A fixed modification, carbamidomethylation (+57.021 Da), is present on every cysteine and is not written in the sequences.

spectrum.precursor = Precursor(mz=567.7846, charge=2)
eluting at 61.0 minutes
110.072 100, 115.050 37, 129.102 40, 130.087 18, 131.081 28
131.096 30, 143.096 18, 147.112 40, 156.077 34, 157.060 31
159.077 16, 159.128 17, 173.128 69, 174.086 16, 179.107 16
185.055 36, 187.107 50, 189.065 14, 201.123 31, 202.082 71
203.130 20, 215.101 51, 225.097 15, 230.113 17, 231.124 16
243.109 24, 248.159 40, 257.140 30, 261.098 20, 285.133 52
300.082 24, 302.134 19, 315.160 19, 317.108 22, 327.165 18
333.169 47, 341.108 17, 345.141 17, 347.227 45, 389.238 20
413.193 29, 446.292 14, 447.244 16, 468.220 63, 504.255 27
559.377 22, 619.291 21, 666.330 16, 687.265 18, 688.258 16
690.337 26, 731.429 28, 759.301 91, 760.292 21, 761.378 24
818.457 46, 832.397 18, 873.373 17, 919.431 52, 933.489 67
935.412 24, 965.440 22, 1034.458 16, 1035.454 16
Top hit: SNDSGDLVVTK (0.99)
Modifications: none
Molecular formula: C46H79N13O20
Calculated monoisotopic mass: 1133.5564 Da
Precursor error: -1.6 ppm
Matched intensity: 27%
Protein match: Imidazole glycerol phosphate synthase hisHF (LOC112291012, A9S2M5)
Residues: 316-326
Taxon: Physcomitrium patens
Neutral mass: 1133.555 Da
Order not shown by the fragments: S1-N2, G5-D6
Marked peaks:
147.112  y1
248.159  y2
347.227  y3
446.292  y4
559.377  y5
731.429  y7
818.457  y8
933.489  y9
202.082  b2
317.108  b3
129.102  y1-H2O
130.087  y1-NH3
185.055  b2-NH3
300.082  b3-NH3
174.086  a2
Likely interfering peptide: VDSAAADDLEK [z=2] - b2 215.101, b3 302.134, y3 389.238, y5 619.291, y8 832.397, y9 919.431, y10 1034.458

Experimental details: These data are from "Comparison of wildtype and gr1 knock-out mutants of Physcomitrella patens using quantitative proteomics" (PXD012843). Organism of origin: Physcomitrium patens. Conditions of this sample: material: protonema; treatment: high light; time: 1 h; mixed genotypes: wild type background (plastid roGFP2 sensor line) and gr1 knockout. The proteins had been digested by trypsin. Fragmentation: HCD; instrument: Q Exactive.